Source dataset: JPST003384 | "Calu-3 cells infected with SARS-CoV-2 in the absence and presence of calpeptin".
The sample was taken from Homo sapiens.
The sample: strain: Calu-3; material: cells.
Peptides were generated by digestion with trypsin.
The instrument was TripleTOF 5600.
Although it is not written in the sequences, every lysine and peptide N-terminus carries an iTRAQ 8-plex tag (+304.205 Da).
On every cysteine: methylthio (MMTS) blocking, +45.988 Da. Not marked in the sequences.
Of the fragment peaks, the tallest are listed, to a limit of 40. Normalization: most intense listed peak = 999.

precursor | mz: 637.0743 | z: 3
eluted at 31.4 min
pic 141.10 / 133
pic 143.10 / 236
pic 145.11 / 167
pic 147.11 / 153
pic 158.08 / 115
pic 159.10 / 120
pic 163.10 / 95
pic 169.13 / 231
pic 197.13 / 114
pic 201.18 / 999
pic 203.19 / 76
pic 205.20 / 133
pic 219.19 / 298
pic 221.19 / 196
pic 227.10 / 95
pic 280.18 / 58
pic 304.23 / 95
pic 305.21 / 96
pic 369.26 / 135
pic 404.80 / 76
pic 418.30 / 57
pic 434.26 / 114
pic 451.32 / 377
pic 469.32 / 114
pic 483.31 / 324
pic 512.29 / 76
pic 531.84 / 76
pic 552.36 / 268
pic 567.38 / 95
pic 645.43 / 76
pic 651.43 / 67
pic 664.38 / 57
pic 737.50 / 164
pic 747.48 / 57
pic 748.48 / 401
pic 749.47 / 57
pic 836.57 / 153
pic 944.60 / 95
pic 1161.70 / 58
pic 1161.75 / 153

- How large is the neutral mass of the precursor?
  Evaluating 3 × (m/z − 1.00728) gives 1908.201 Da.

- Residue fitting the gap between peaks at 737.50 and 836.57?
  Gap: 99.07 | Match: valine (V) | Residue mass: 99.07

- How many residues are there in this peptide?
  9 amino acid residues.

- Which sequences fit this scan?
  1. KVEPVPVTK [good]

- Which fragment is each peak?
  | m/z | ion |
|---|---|
| 305.21 | tag ion |
| 369.26 | b1 2+ |
| 451.32 | y1 |
| 483.31 | b3 2+ |
| 531.84 | b4 2+ |
| 552.36 | y2 |
| 651.43 | y3 |
| 737.50 | b1 |
| 748.48 | y4 |
| 836.57 | b2 |
| 944.60 | y6 |
| 1161.75 | b5 |

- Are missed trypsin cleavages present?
  No cut occurred after K1, so the count is 1.

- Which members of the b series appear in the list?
  b1, b2, b3, b4 and b5.

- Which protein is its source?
  Kinectin (KTN1, Q86UP2), residues 142 to 150.

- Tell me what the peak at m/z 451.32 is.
  m/z 451.32, ion y1, the last residue (K), charge 1+.